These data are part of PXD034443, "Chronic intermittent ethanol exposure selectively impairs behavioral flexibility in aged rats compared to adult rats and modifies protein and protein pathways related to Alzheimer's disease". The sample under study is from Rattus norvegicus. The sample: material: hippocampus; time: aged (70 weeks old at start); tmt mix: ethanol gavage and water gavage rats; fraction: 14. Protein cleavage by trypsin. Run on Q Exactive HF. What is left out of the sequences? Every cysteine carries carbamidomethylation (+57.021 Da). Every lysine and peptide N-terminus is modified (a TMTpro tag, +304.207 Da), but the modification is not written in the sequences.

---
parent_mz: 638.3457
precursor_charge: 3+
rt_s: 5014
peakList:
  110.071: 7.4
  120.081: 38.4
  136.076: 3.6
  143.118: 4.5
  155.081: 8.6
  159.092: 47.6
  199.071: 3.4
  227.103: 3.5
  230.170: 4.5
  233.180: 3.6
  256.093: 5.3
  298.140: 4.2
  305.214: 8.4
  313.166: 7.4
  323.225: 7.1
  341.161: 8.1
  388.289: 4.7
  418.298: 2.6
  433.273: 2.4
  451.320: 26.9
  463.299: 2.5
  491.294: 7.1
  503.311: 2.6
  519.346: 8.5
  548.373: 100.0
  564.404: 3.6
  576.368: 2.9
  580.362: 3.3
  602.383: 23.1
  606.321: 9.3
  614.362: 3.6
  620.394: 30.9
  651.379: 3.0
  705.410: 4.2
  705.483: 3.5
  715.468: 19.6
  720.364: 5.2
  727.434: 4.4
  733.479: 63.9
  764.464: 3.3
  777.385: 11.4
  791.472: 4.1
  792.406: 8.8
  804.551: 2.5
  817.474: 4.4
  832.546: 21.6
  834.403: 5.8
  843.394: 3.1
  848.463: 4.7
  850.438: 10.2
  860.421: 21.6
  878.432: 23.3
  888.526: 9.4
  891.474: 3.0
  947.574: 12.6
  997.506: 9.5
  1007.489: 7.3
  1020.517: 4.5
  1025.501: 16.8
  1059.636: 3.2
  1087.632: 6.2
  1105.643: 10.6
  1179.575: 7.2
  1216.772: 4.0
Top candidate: WDNGTFPGWPK
Estimated confidence: 99%
Runners-up: nothing close
Molecular formula: C79[13C]14H131N17[15N]4O22; Calculated mass: 1912.0129 Da; Precursor error: +1.3 ppm; Intensity explained: 53%; Cleavages seen: 10 of 10; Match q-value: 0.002; Residues whose order the peaks leave open: none
Peaks accounted for: imm F at 120.081, internal PG at 155.081, imm W at 159.092, intact tag at 305.214, internal PGW at 341.161, y1 at 451.320, a1 at 463.299, b1 at 491.294, y2 at 548.373, b2 at 606.321, b3 at 720.364, b4 at 777.385, y4 at 791.472, a5 at 850.438, b5-18 at 860.421, b5 at 878.432, y5 at 888.526, a6 at 997.506, b6-18 at 1007.489, b6 at 1025.501, b8 at 1179.575